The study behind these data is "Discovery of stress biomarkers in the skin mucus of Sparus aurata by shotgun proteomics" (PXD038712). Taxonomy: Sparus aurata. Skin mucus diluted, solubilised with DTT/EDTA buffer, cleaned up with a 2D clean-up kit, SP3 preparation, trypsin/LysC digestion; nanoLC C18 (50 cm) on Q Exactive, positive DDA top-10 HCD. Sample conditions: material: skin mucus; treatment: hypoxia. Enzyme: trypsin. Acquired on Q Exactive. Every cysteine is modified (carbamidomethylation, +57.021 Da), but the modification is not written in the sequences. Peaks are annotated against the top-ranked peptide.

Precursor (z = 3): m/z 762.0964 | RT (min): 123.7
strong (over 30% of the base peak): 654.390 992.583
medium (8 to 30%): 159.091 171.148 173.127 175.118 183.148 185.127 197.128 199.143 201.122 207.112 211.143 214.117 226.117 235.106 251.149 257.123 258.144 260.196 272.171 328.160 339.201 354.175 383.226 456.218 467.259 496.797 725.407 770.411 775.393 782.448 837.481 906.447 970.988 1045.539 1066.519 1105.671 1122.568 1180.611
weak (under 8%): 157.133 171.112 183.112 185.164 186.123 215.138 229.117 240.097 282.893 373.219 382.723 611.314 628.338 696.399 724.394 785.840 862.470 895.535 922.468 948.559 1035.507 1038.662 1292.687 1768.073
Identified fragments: [(175.118, "y1"), (272.171, "y2"), (373.219, "y3"), (654.390, "y6"), (782.448, "y7"), (895.535, "y8"), (992.583, "y9"), (496.797, "y9++"), (1105.671, "y10"), (257.123, "b3"), (328.160, "b4"), (456.218, "b5"), (922.468, "b9"), (1066.519, "b11"), (1292.687, "b13"), (382.723, "y7-H2O++"), (240.097, "b3-NH3"), (157.133, "int. AL-CO"), (171.112, "int. GI"), (173.127, "int. IS-CO"), (183.112, "int. IS-H2O"), (183.148, "int. LP-CO"), (185.127, "int. AL"), (197.128, "int. LT-H2O"), (201.122, "int. IS"), (211.143, "int. LP"), (215.138, "int. LT"), (226.117, "int. QP"), (258.144, "int. ISG"), (339.201, "int. PIQ"), (354.175, "int. QPQ"), (383.226, "int. PALT"), (467.259, "int. PQQI"), (611.314, "int. PQQISG")]
Match: AGQAQPQQISGILPIQPALTPR
Estimated probability: 0.99
PTMs: none
Formula: C101H170N30O30
Calculated mass: 2283.2699 Da
Matched intensity: 67%
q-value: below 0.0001
Source protein: non-specific serine/threonine protein kinase (AAK1, A0A671UEF0)
Location: 371-392
Precursor neutral mass: 2283.267 Da
Order not fixed by the main ion series: A1-Q3, P6-I9, S10-G11, P17-L19